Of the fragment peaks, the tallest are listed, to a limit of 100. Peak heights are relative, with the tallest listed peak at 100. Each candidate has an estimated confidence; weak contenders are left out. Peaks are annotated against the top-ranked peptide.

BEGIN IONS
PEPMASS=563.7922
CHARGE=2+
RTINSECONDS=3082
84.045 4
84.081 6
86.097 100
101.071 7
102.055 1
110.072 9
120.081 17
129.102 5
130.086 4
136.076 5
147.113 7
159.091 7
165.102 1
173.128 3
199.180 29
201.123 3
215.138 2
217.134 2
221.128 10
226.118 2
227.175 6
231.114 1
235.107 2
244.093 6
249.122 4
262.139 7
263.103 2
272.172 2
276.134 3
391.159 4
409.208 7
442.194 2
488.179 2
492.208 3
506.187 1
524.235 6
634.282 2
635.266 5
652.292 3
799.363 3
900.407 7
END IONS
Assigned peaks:
147.113 y1
262.139 y2
409.208 y3
524.235 y4
652.292 y5
799.363 y6
900.407 y7
227.175 b2
129.102 y1-H2O
130.086 y1-NH3
634.282 y5-H2O
635.266 y5-NH3
442.194 y7-NH3 2+
199.180 a2
215.138 internal-IT
221.128 internal-TF-CO
231.114 internal-TF-H2O
235.107 internal-DF-CO
244.093 internal-QD
249.122 internal-TF
263.103 internal-DF
276.134 internal-FQ
391.159 internal-FQD
492.208 internal-TFQD
506.187 internal-QDFD
84.045 imm Q-NH3
84.081 imm K-NH3
86.097 imm L/I
101.071 imm Q
120.081 imm F
ID: IITFQDFDK
Assignment confidence: 99%
PTMs: none | Elemental formula: C53H79N11O16 | Mass error: -0.7 ppm | Matched intensity: 88% | Protein match: Collagen alpha-5(VI) chain (COL6A5, A8TX70) | Location: 1160-1168 | Organism: Homo sapiens | Residues whose order the peaks leave open: none

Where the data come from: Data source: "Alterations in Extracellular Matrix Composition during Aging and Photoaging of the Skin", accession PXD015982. The analysed material came from Homo sapiens. Sample conditions: material: skin, inner arm (sun-protected). Protease used: trypsin. MS instrument: LTQ Orbitrap Velos.